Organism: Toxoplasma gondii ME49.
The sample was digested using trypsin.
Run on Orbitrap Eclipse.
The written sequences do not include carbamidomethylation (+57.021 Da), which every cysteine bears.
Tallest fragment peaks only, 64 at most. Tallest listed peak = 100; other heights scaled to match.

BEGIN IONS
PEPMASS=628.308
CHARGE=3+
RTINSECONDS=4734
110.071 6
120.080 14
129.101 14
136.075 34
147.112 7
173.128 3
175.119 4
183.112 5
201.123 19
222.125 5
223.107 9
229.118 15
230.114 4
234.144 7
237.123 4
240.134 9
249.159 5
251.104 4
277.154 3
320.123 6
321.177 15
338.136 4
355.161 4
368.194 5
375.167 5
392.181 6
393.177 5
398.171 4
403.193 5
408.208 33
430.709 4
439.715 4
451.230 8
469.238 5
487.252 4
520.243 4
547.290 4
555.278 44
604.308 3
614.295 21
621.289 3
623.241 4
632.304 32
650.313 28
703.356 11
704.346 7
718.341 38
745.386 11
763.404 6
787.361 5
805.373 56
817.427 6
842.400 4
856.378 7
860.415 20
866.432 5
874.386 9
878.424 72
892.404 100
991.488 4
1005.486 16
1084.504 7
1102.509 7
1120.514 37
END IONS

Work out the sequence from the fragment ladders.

The precursor ion at m/z 628.308 carries charge 3+, so its neutral mass is 1881.902 Da.

From the C-terminus, the y series, with water plus one proton (19.018) as its origin:
y1 147.112: +128.094 = K
y2 234.144: +87.032 = S
y3 321.177: +87.033 = S
y4 408.208: +87.031 = S
y5 555.278: +147.070 = F
y6 718.341: +163.063 = Y
y7 805.373: +87.032 = S
y8 892.404: +87.031 = S
y9 1005.486: +113.082 = L/I
y10 1120.514: +115.028 = D
The whole peptide (MH+) lies 762.40 above the last y ion, matching a gap of unknown composition

b series (read from the N-terminus; start 1.007, a proton):
b 487.252: +486.245 = a gap of unknown composition
b 650.313: +163.061 = Y
b 763.404: +113.091 = L/I
b 878.424: +115.020 = D

Together the steps give [486.245]YLDLSSYFSSSK, with each open stretch written as its mass. L is written for L/I.

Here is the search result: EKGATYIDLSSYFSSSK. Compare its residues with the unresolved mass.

486.245 Da is EKGAT, whose residues add up to 486.244.
Whole peptide: calculated 1881.900 Da, measured 1881.902.

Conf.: confident
Peak assignments:
immonium F 120.08
y1-H2O 129.10
immonium Y 136.08
y1 147.11
internal LS-CO 173.13
internal LS-H2O 183.11
internal LS 201.12
internal SY-CO 223.11
internal ID 229.12
internal GAT 230.11
y2 234.14
b2-H2O 240.13
internal YI-CO 249.16
internal SY 251.10
internal YI 277.15
internal SSY-H2O 320.12
y3 321.18
internal SSY 338.14
b4-H2O 368.19
internal YID 392.18
internal GATY 393.18
internal SYF 398.17
y7 2+ 403.19
y4 408.21
b8-H2O 2+ 430.71
b8 2+ 439.72
b5-H2O 469.24
b5 487.25
y5 555.28
b6-H2O 632.30
b6 650.31
y6 718.34
b7-H2O 745.39
b7 763.40
y7-H2O 787.36
y7 805.37
b8-H2O 860.42
y8-H2O 874.39
b8 878.42
y8 892.40
y9 1005.49
y10-H2O 1102.51
y10 1120.51